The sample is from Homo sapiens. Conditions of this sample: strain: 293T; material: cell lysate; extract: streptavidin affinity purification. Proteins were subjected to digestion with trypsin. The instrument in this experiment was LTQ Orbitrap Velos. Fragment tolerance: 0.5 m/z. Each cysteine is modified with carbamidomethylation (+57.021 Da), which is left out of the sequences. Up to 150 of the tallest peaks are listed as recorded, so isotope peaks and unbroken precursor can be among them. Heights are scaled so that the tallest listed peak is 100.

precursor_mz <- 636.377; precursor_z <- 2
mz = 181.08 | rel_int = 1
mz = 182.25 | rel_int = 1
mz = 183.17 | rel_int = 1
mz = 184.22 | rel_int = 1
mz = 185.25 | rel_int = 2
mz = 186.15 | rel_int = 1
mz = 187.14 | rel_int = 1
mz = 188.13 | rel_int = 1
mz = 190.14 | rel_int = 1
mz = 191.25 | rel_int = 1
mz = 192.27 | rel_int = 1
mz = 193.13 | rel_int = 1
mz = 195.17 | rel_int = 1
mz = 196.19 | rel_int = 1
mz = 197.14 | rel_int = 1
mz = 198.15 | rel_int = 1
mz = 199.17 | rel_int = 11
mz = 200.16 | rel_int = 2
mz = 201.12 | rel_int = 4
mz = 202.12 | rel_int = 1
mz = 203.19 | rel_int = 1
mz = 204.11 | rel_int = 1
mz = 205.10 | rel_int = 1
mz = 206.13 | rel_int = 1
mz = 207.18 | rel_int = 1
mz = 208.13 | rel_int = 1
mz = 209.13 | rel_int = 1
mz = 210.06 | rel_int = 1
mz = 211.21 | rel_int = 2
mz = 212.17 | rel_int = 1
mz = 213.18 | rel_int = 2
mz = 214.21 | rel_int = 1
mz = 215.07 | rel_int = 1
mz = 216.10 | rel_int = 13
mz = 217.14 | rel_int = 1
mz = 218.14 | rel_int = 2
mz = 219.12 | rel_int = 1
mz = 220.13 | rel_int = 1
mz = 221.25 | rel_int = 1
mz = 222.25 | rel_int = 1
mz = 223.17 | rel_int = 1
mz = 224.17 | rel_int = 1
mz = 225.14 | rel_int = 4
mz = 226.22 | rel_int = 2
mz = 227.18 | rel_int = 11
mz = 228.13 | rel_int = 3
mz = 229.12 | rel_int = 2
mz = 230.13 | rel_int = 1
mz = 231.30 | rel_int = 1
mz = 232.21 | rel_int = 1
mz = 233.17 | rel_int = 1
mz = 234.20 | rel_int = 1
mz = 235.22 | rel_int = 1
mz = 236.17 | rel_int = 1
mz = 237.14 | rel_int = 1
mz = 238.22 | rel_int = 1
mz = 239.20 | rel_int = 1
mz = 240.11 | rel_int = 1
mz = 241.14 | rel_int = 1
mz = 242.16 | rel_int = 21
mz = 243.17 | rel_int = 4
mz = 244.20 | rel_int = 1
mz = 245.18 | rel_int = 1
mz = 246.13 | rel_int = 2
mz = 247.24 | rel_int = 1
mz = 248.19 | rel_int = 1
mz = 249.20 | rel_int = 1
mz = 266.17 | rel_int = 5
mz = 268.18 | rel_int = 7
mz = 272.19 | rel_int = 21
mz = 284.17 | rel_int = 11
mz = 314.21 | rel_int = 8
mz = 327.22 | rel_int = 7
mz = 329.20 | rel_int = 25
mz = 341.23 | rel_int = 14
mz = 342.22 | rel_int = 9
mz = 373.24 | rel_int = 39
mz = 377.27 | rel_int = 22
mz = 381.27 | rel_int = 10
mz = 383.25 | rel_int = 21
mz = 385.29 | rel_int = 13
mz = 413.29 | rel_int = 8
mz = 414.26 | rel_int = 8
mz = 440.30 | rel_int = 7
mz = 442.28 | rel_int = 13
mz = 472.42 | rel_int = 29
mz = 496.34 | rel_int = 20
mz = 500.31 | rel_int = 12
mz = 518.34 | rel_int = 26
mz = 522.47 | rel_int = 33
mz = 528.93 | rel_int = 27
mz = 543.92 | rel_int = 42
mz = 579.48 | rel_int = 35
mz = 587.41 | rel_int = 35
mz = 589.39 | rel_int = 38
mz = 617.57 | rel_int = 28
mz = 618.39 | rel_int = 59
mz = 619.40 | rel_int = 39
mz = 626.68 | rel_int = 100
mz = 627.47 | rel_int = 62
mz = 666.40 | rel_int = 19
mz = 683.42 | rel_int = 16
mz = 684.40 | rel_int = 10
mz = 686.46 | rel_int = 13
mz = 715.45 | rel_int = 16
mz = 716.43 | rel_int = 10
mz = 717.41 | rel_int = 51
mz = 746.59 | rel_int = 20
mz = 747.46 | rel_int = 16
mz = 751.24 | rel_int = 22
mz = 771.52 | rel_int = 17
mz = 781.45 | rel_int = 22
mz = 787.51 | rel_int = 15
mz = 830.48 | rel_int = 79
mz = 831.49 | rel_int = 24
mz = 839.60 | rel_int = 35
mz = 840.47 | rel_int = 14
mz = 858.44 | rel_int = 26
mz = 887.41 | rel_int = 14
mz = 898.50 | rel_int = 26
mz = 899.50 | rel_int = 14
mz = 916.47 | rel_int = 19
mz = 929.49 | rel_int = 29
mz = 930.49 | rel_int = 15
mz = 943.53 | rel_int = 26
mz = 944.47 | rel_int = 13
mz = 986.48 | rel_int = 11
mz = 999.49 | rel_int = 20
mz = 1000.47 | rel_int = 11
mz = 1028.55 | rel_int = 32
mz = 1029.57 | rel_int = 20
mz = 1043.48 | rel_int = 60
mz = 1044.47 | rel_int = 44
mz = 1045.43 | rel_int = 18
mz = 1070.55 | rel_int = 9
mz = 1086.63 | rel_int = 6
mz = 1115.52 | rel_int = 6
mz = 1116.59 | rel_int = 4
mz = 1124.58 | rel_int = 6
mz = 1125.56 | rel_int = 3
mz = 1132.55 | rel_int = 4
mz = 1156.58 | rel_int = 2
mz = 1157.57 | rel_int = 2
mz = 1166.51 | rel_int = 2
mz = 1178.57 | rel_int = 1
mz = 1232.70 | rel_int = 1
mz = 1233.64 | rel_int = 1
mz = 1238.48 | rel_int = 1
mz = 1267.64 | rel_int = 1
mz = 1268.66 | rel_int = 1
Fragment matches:
- y2, 268.18
- y3, 381.27
- y4, 518.34
- y5, 589.39
- y6, 717.41
- y7, 830.48
- y8, 943.53
- y8 2+, 472.42
- y9 2+, 528.93
- b2, 216.10
- b3, 329.20
- b4, 442.28
- b6, 683.42
- y4-H2O, 500.31
- b2-NH3, 199.17
- b6-NH3, 666.40
- a4, 414.26
- y7 M+1, 831.49
- y8 M+1, 944.47
ID: TNLLLQAHLSR(+6.02)
ID confidence: secure, 99%
Also possible: none
Molecular formula: C49[13C]6H96N18O16; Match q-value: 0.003; From protein: U5 small nuclear ribonucleoprotein 200 kDa helicase (SNRNP200, O75643); Measured neutral mass: 1270.739 Da; Order taken from the database: T1-N2, S10-R11